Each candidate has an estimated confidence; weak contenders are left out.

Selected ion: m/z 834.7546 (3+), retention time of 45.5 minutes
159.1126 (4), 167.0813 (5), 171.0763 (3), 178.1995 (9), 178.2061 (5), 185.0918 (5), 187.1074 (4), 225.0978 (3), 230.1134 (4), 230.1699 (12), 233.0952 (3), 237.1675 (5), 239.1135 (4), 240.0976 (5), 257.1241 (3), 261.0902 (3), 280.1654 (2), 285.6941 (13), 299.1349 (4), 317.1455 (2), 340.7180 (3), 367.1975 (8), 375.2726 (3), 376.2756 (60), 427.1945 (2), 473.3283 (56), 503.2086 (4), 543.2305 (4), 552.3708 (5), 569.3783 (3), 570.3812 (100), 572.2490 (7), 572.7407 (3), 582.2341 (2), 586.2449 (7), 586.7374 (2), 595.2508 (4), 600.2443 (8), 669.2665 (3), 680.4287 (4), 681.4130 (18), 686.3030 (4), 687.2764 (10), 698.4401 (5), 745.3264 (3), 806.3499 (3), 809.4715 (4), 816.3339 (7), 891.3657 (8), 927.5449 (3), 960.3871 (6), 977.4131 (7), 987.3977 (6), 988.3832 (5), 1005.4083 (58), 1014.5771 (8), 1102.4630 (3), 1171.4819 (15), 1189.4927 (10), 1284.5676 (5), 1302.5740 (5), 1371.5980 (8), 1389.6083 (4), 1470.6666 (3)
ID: METTHSFGNPSISVSTQQPPK[+229.1629] (confident, 99%)
Mods: a TMT 6/10/11-plex tag on K21
Explained intensity: 90%
Bonds covered: 15 of 20
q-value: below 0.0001
Protein match: Lipoma-preferred partner homolog (Lpp, Q8BFW7)
Organism: Mus musculus
Order not shown by the fragments: M1-E2, T3-H5, F7-G8, T16-Q17
What each peak is: 376.28 y1 +K[+229.1629] | 473.33 y2 +P | 237.17 y2^2 | 570.38 y3 +P | 285.69 y3^2 | 698.44 y4 +Q | 927.54 y6 +TQ | 1014.58 y7 +S | 261.09 b2 +ME | 600.24 b5 +TTH | 687.28 b6 +S | 891.37 b8 +FG | 1005.41 b9 +N | 503.21 b9^2 | 1102.46 b10 +P | 1189.49 b11 +S | 595.25 b11^2 | 1302.57 b12 +I | 1389.61 b13 +S | 552.37 y3-H2O | 680.43 y4-H2O | 681.41 y4-NH3 | 809.47 y5-NH3 | 582.23 b5-H2O | 669.27 b6-H2O | 816.33 b7-H2O | 987.40 b9-H2O | 988.38 b9-NH3 | 1171.48 b11-H2O | 586.24 b11-H2O^2 | 586.74 b11-NH3^2 | 1284.57 b12-H2O | 1371.60 b13-H2O | 686.30 b13-H2O^2 | 1470.67 b14-H2O | 233.10 a2 | 572.25 a5 | 977.41 a9 | 159.11 SV-CO internal | 167.08 PS-H2O internal | 185.09 PS internal | 187.11 SV internal | 225.10 HS internal | 230.11 TQ internal | 239.11 TH internal | 257.12 QQ internal | 299.13 NPS internal | 317.15 STQ internal | 427.19 TTHS internal | 230.17 whole tag

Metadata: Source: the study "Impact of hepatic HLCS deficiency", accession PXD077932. Sample: Mus musculus. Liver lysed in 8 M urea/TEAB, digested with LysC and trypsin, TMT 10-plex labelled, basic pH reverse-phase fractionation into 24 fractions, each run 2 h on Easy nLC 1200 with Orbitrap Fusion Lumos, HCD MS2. The sample: run type: fraction series; material: liver; genotype: Hlcs floxed; time: 24 h fasted; tmt mix: eGFP-injected control and iCre-injected Hlcs liver knockout; fraction: 17. Digest: trypsin. For these measurements the instrument was Orbitrap Fusion Lumos and fragmentation was done by HCD.